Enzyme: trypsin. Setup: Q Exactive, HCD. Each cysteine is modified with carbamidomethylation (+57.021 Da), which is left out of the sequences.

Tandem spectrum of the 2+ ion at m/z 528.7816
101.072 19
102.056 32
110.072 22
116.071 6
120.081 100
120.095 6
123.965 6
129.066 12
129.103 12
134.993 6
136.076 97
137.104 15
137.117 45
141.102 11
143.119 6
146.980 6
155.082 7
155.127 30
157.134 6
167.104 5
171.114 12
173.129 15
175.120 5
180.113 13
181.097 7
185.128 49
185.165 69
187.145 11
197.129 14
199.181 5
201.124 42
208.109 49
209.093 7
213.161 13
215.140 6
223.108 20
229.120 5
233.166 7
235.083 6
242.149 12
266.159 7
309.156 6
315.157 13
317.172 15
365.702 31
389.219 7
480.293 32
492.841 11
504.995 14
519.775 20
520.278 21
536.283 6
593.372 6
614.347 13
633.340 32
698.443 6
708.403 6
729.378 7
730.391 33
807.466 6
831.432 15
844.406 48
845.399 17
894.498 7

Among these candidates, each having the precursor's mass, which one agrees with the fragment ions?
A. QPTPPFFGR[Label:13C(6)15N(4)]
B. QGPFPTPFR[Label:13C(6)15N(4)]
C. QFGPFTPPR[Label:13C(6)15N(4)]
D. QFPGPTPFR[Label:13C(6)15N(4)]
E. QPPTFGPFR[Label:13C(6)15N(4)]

A.

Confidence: 99%
Interpreted peaks: [(101.07, "a1"), (120.08, "immonium F"), (185.13, "y1"), (208.11, "b2-H2O"), (209.09, "b2-NH3"), (242.15, "y2"), (309.16, "b3-H2O"), (317.17, "y5++"), (365.70, "y6++"), (389.22, "y3"), (519.78, "precursor-H2O++"), (520.28, "precursor-H2O++ isotope"), (536.28, "y4"), (633.34, "y5"), (730.39, "y6"), (831.43, "y7")]